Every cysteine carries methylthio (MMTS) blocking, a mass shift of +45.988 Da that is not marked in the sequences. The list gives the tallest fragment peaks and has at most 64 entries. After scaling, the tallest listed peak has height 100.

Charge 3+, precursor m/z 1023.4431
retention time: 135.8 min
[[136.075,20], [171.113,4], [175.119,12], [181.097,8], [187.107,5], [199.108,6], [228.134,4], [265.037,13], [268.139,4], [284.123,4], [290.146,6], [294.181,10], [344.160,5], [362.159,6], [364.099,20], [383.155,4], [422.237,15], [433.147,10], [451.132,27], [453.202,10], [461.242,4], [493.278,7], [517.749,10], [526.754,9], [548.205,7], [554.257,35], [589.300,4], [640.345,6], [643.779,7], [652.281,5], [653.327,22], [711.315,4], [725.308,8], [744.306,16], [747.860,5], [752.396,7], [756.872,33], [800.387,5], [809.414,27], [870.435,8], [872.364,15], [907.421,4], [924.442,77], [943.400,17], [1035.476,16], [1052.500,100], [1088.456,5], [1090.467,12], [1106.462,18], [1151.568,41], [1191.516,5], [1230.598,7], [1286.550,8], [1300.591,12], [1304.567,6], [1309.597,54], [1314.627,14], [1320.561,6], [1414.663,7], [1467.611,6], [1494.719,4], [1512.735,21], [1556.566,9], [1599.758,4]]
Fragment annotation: imm. Y 136.075, PT-CO internal 171.113, y1 175.119, PT-H2O internal 181.097, VS internal 187.107, PT internal 199.108, VQ internal 228.134, y2 290.146, PPV internal 294.181, b3 364.099, PPVQ internal 422.237, b4 451.132, PTYV internal 461.242, PPVQA internal 493.278, y9-H2O^2 517.749, y9^2 526.754, y4 554.257, PTYVQ internal 589.300, PPVQAF internal 640.345, y5 653.327, b7 744.306, y13-H2O^2 747.860, y6 752.396, y13^2 756.872, y14^2 800.387, y7 809.414, b8 872.364, y8-NH3 907.421, y8 924.442, b9 943.400, y9-NH3 1035.476, y9 1052.500, b10 1090.467, y10 1151.568, b11 1191.516, y23-H2O^2 1300.591, y23^2 1309.597, y11 1314.627, b12 1320.561, y13-H2O 1494.719, y13 1512.735, y14 1599.758
Rank 1: CDVSPPVQAFTECSPTYVQN(+0.98)GVVTYDR
Estimated confidence: 99%
Next best: none
Modifications: deamidation on N20; Error: +0.1 ppm; Share of listed intensity explained: 82%; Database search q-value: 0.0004; Protein match: Sushi domain-containing protein (HPBE_LOCUS2544, A0A183F8Q1); Species: Heligmosomoides polygyrus

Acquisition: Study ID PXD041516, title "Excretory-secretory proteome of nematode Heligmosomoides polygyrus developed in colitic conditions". The sample was obtained from Heligmosomoides polygyrus bakeri. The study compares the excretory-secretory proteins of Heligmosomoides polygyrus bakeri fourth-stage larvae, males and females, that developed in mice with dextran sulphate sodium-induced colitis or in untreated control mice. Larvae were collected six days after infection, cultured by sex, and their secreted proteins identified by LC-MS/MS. The sample: material: excretory-secretory products; time: L4 stage (6 days post infection). Digestion enzyme: trypsin. Data acquired on LTQ Orbitrap Elite.